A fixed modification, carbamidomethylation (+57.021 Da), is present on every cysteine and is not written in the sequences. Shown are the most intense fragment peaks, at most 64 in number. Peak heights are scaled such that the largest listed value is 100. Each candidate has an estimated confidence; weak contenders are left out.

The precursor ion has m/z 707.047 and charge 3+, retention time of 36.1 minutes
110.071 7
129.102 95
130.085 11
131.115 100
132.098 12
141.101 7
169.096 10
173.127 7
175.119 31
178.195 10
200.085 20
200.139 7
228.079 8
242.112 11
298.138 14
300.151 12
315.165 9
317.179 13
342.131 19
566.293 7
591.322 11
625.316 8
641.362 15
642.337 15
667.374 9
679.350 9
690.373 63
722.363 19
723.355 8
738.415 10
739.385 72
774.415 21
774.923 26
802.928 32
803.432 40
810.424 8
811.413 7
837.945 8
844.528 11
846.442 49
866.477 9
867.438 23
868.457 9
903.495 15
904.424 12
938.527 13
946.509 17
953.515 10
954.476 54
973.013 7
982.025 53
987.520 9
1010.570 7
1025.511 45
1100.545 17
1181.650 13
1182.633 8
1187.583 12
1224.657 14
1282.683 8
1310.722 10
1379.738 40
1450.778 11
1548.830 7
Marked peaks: 175.12 = y1+ +R, 642.34 = y6+, 739.39 = y7+ +P, 810.42 = y8+ +A, 867.44 = y9+ +G, 954.48 = y10+ +S, 1025.51 = y11+ +A, 1181.65 = y12+ +K[Dimethyl], 591.32 = y12++, 1282.68 = y13+ +T, 1379.74 = y14+ +P, 690.37 = y14++, 1450.78 = y15+ +A, 774.42 = y16++ +P, 802.93 = y17++ +G, 846.44 = y18++ +S, 946.51 = y20++ +SI, 982.03 = y21++ +A, 315.17 = b3+ +[Dimethyl]-QAS, 973.01 = b21++, 722.36 = y7-NH3+, 298.14 = b3-NH3+, 129.10 = a1+, 200.14 = a2+, 141.10 = int(PA-CO), 169.10 = int(PA), 242.11 = int(SGP), 774.92 = y16++ 13C, 803.43 = y17++ 13C
Sequence: [Dimethyl]-QASISGPAPTK[Dimethyl]ASGAPPGGQQR [0.90]
Mods: dimethylation on the N-terminus and dimethylation on K11 | Theoretical neutral mass: 2118.1182 Da | Matched intensity: 64% | Bond coverage: 17 of 21 | Protein: Synapsin-1 (Syn1, O88935) | Position in protein: 566-587 | Taxon: Mus musculus | Precursor neutral mass: 2118.119 Da

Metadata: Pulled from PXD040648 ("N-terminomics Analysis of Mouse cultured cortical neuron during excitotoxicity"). This one is from Mus musculus. Sample conditions: strain: C57BL/6; material: primary cortical neurons (embryonic, 7 days in vitro); medium: neurobasal medium with B27; extract: N-terminal peptide enrichment (TAILS); fraction: fraction 2. Enzyme: trypsin. The mass spectrometer used was LTQ Orbitrap, with HCD as the fragmentation method.